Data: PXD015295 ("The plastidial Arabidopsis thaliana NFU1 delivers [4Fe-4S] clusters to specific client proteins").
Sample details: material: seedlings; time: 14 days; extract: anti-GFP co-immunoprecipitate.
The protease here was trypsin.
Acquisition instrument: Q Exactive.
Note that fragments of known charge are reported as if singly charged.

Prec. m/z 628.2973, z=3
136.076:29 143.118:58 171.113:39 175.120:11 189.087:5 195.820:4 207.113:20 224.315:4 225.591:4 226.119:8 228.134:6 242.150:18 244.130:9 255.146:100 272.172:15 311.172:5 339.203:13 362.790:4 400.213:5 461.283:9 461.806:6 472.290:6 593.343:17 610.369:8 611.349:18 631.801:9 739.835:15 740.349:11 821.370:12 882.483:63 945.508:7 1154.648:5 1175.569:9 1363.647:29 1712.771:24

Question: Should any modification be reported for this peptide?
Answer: No.

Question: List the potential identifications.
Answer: GLAYDTSDDQQDITRGK (confidence 99%)

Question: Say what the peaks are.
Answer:
- Imm-Y, 136.076
- a2, 143.118
- b2, 171.113
- internal TS, 189.087
- b3, 242.150
- y4, 461.283
- y11^2, 631.801
- y13^2, 739.835
- y14^2, 821.370
- y8, 945.508
- y10, 1175.569
- y12, 1363.647
- y15, 1712.771

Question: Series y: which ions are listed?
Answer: y4, y8, y10, y11, y12, y13, y14 and y15.

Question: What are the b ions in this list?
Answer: b2 and b3.

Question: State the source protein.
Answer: Ribulose bisphosphate carboxylase/oxygenase activase, chloroplastic (RCA, P10896), residues 73 to 89 (shared; other genes: 1).